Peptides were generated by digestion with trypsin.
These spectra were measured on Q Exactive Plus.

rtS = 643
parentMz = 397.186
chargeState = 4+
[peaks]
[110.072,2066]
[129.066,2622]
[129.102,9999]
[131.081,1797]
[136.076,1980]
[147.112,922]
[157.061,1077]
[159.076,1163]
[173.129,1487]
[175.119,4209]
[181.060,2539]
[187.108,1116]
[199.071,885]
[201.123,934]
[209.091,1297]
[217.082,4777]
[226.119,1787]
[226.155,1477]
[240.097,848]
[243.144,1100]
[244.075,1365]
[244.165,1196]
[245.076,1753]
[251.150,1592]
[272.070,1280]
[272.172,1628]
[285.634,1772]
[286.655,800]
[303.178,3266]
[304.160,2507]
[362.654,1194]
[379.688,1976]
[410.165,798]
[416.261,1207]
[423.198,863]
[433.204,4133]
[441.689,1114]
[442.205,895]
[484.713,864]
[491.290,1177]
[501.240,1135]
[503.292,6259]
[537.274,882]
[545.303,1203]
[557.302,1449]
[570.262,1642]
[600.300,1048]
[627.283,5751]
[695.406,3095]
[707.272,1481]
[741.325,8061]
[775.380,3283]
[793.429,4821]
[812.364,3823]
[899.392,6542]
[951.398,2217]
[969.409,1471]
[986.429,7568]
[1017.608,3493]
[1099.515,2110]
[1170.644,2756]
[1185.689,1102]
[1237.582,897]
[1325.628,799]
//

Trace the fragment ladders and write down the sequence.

The precursor's neutral mass is 1584.715 Da, given m/z 397.186 and charge 4+.

In the y series, reading runs from the C-terminus and begins at water plus a proton (19.018):
y1 175.119: +156.101 = R
y2 304.160: +129.041 = E
y3 433.204: +129.044 = E
y4 570.262: +137.058 = H
y5 627.283: +57.021 = G
y6 741.325: +114.042 = N
y7 812.364: +71.039 = A
y8 899.392: +87.028 = S
y9 986.429: +87.037 = S
y10 1099.515: +113.086 = L/I
Interval from the last y ion to the full peptide (MH+): 486.21 = a gap, left open

The b ladder begins at 1.007 (a proton) and is read from the N-terminus:
b2 245.076: +244.069 = possibly D + E, or M(+15.99) + P
b(n) 600.300: +355.224 = a gap, left open

Between the cleavages of b 245.076 and y 1099.515, by the precursor mass: 242.14 = possibly E + L/I, or K + N

From these steps alone: <244.069><242.14>LSSANGHEER. Each L may be isoleucine.

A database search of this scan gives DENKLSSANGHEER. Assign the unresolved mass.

Gap 244.069 -> DE (244.070)
Gap 242.14 -> NK (242.138)
Whole peptide: calculated 1584.713 Da, measured 1584.715.

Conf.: 99%
Matched peaks: 110.072: imm(H); 131.081: internal SA-CO; 159.076: internal SA; 173.129: internal LS-CO; 175.119: y1; 201.123: internal LS; 217.082: a2; 243.144: internal NK; 245.076: b2; 285.634: y4++; 304.160: y2; 362.654: y6-NH3++; 423.198: b8++; 433.204: y3; 441.689: y8-NH3++; 484.713: y9-H2O++; 570.262: y4; 600.300: b5; 627.283: y5; 741.325: y6; 812.364: y7; 899.392: y8; 969.409: y9-NH3; 986.429: y9; 1099.515: y10